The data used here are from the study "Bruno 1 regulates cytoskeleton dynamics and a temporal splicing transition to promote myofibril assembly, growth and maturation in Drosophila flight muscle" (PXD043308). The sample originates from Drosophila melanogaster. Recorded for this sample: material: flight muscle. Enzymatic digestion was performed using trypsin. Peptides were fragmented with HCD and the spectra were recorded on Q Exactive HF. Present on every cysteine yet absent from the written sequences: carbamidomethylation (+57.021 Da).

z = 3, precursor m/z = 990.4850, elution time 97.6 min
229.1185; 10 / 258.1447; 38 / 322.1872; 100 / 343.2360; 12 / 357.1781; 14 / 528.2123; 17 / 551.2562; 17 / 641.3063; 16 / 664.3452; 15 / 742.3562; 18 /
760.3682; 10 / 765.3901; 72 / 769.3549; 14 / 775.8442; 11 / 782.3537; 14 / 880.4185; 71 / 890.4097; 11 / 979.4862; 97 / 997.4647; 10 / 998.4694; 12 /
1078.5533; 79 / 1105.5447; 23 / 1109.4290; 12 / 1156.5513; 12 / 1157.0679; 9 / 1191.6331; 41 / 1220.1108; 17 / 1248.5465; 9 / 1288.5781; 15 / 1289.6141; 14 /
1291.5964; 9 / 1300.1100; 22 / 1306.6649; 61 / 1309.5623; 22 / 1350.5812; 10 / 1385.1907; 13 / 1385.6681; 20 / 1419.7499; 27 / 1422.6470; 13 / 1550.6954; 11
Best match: TVGLCGATPWEDLQIDIVVDTINDFR, carrying a sodium ion in place of a proton (+21.982 Da) at an undetermined site, probability 90%
Protein: Glutathione S-transferase S1 (GstS1, P41043)
Assignments:
229.1185; 10 int. DL / 258.1447; 38 b3 / 322.1872; 100 y2 / 343.2360; 12 unknown / 357.1781; 14 int. DLQ / 528.2123; 17 unknown / 551.2562; 17 y4 / 641.3063; 16 b7-H2O / 664.3452; 15 y5 / 742.3562; 18 b8-H2O /
760.3682; 10 b8 / 765.3901; 72 y6 / 769.3549; 14 unknown / 775.8442; 11 unknown / 782.3537; 14 unknown / 880.4185; 71 y7 / 890.4097; 11 unknown / 979.4862; 97 y8 / 997.4647; 10 unknown / 998.4694; 12 unknown /
1078.5533; 79 y9 / 1105.5447; 23 y18++ / 1109.4290; 12 unknown / 1156.5513; 12 unknown / 1157.0679; 9 unknown / 1191.6331; 41 y10 / 1220.1108; 17 unknown / 1248.5465; 9 unknown / 1288.5781; 15 unknown / 1289.6141; 14 unknown /
1291.5964; 9 y22-NH3++ / 1300.1100; 22 y22++ / 1306.6649; 61 y11 / 1309.5623; 22 b12 / 1350.5812; 10 unknown / 1385.1907; 13 unknown / 1385.6681; 20 unknown / 1419.7499; 27 y12 / 1422.6470; 13 b13 / 1550.6954; 11 b14